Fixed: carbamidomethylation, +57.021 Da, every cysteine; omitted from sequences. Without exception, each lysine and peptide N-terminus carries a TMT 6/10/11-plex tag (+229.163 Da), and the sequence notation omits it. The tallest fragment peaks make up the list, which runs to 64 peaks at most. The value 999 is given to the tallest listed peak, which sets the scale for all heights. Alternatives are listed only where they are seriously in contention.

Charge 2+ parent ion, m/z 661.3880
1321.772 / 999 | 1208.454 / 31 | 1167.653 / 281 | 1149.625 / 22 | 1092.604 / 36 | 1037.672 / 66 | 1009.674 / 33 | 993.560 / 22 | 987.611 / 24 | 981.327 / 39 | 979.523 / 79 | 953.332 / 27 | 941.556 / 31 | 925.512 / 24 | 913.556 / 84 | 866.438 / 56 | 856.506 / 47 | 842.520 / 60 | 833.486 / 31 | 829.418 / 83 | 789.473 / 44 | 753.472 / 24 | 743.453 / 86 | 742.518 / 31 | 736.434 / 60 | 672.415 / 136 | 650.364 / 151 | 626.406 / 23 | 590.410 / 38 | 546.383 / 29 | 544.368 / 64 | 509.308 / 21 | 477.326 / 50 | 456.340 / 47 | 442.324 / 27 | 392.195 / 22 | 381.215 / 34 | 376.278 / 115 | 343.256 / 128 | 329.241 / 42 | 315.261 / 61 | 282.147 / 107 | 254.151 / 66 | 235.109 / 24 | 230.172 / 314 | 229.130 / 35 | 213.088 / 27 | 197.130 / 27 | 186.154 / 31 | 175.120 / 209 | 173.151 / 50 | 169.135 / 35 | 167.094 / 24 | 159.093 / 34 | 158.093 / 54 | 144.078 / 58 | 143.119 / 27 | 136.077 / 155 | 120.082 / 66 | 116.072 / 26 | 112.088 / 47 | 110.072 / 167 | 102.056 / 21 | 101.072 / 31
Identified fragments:
m/z 112.088: immonium R-17
m/z 136.077: immonium Y
m/z 158.093: y1-17
m/z 175.120: y1
m/z 229.130: y2-17
m/z 230.172: cleaved tag
m/z 315.261: a1
m/z 343.256: b1
m/z 392.195: y3-17
m/z 456.340: b2
m/z 650.364: y6
m/z 672.415: b4
m/z 743.453: b5
m/z 842.520: b6
m/z 866.438: y8
m/z 913.556: b7
m/z 979.523: y9
m/z 1321.772: p
Suggested sequence: LITDAVAYAR (prob. 99%)
Chemical formula: C57[13C]4H101N14[15N]O17
Precursor mass error: +0.8 ppm
Share of listed intensity explained: 55%
Bond coverage: 7 of 9
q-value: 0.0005

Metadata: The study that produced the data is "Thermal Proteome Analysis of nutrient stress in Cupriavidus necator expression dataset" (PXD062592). Source species: Cupriavidus necator H16. Sample conditions: strain: H16; material: cells. Digestion of the proteins employed trypsin. Instrument for these spectra: Q Exactive. Fragment peaks have been charge-reduced to 1+ wherever their charge could be determined.